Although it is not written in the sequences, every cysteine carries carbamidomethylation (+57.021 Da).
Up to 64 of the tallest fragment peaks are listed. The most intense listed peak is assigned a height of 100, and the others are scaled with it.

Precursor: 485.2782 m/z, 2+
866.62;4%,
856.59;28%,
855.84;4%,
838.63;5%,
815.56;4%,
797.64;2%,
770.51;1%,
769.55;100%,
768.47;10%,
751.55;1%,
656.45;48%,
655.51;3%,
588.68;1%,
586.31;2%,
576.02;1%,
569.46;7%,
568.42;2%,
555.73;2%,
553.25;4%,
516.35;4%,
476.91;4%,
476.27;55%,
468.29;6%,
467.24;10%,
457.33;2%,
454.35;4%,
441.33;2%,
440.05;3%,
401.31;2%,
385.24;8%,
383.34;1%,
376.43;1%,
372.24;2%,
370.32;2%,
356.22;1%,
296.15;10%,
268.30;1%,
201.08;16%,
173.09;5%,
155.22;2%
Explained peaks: y1 at 155.22 | a2 at 173.09 | b2 at 201.08 | y2 at 268.30 | b3-H2O at 296.15 | b4-H2O at 383.34 | y6^2+ at 385.24 | b4 at 401.31 | y3 at 454.35 | parent-H2O^2+ at 476.27 | b5 at 516.35 | y4 at 569.46 | y5 at 656.45 | y6-H2O at 751.55 | y6 at 769.55 | y6 isotope at 770.51 | b7 at 815.56 | y7-H2O at 838.63 | y7 at 856.59
Proposed peptide: LSLSDWLK[Label:13C(6)15N(2)]
Match probability: 0.99
Also possible: none in contention
Elemental formula: C39[13C]6H72N8[15N]2O13; Calculated monoisotopic mass: 968.5422 Da; Precursor mass error: -0.4 ppm; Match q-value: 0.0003; Source protein: NmrA-like domain-containing protein (NWMN_2475, A0A0H3KAP5); Precursor neutral mass: 968.542 Da; Order not shown by the fragments: none

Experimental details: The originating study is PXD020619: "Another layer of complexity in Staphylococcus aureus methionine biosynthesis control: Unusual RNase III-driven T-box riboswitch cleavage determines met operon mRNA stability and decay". The sample analysed here came from Staphylococcus aureus subsp. aureus str. Newman. Recorded for this sample: strain: Newman; material: cells; medium: chemically defined medium without methionine; treatment: methionine addition after methionine deprivation; dose: 10 mM methionine. Protein digestion was performed with trypsin. Expect fragment mass errors of up to 0.5 m/z.